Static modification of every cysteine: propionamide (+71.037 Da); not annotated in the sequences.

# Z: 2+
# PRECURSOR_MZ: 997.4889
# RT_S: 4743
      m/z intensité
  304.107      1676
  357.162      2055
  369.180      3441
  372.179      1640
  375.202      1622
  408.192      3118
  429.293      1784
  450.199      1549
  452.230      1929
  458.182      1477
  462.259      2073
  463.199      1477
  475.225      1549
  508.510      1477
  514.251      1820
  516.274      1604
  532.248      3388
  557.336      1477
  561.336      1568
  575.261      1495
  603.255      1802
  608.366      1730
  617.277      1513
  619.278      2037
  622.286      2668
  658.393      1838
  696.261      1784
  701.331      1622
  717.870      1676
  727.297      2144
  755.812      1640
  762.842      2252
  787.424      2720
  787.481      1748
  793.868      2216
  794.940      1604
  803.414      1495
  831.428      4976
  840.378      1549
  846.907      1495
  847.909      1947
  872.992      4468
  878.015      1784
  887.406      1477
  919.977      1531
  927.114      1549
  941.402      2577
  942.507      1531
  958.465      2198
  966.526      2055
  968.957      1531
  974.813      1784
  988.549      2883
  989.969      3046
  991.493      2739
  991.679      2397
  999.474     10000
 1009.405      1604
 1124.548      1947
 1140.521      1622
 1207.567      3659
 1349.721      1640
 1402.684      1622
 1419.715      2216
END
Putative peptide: CCLLLVSEDNLQLSCK
Estimated confidence: fairly confident, 90%
Precursor mass error: -2.5 ppm
Matched intensity: 12%
Bond coverage: 4 of 15
Protein: cGMP-dependent 3',5'-cyclic phosphodiesterase (PDE2A, O00408)
Residues: 262-277
Organism: Homo sapiens
Peak labels: 408.19 [y(3)] | 991.49 [y(8)] | 1207.57 [y(10)] | 1419.72 [y(12)] | 787.42 [b(6)] | 1402.68 [y(12)-NH3]

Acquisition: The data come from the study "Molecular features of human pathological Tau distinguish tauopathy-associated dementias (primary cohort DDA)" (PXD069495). The specimen is from Homo sapiens. Sample details: material: cerebral cortex; clinical group: Alzheimer disease; extract: sarkosyl-insoluble fraction. The digesting enzyme was trypsin. Acquisition instrument: timsTOF Pro.